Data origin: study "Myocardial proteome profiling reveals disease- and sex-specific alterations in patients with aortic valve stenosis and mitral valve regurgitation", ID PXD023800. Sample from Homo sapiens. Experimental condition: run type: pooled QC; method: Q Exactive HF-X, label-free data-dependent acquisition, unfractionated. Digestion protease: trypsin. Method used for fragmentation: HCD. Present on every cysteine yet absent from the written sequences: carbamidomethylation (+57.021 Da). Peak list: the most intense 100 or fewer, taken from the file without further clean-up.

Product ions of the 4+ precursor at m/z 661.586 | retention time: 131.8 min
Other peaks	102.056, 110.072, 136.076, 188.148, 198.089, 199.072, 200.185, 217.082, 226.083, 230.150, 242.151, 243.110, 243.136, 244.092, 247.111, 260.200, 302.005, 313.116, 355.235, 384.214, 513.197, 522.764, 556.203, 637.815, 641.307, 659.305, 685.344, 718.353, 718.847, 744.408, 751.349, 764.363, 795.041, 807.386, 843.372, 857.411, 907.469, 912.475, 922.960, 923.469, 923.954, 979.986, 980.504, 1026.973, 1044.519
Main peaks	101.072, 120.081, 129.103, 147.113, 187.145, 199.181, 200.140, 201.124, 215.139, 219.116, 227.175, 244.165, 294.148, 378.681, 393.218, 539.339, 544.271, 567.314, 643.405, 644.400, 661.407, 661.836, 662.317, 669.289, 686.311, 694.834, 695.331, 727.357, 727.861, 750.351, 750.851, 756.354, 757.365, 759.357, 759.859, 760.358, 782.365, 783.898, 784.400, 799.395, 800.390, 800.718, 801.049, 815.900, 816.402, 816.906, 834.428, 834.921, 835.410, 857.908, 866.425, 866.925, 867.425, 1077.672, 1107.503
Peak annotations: 147.113 y1 +K, 294.148 y2 +M(ox), 393.218 y3 +V, 744.408 y6 +THL, 907.469 y7 +Y, 1044.519 y8 +H, 522.764 y8^2, 637.815 y10^2 +TE, 694.834 y11^2 +N, 759.357 y12^2 +E, 815.900 y13^2 +I, 544.271 y13^3, 866.425 y14^2 +T, 922.960 y15^2 +I, 979.986 y16^2 +N, 227.175 b2 +LL, 355.235 b3 +Q, 685.344 b6 +NSE, 799.395 b7 +N, 912.475 b8 +I, 129.103 y1-H2O, 230.150 y2-CH4SO, 686.311 y11-NH3^2, 727.357 y12-CH4SO^2, 750.351 y12-H2O^2, 783.898 y13-CH4SO^2, 807.386 y13-NH3^2, 834.428 y14-CH4SO^2, 857.411 y14-H2O^2, 782.365 b7-NH3, 199.181 a2, 101.072 Imm-Q, 102.056 Imm-E, 110.072 Imm-H, 136.076 Imm-Y, 200.185 a2 isotope, 695.331 y11^2 isotope, 727.861 y12-CH4SO^2 isotope, 750.851 y12-H2O^2 isotope, 751.349 y12-H2O^2 2nd isotope, 759.859 y12^2 isotope, 760.358 y12^2 2nd isotope, 784.400 y13-CH4SO^2 isotope, 816.402 y13^2 isotope, 816.906 y13^2 2nd isotope, 857.908 y14-H2O^2 isotope, 866.925 y14^2 isotope, 867.425 y14^2 2nd isotope, 923.469 y15^2 isotope
Suggested sequence: LLQNSENITIENTEHYTHLVM(ox)K (prob. 99%)
Explained intensity: 52%; Cleavages seen: 15 of 21; Order not fixed by the main ion series: N4-E6, T13-E14, T17-L19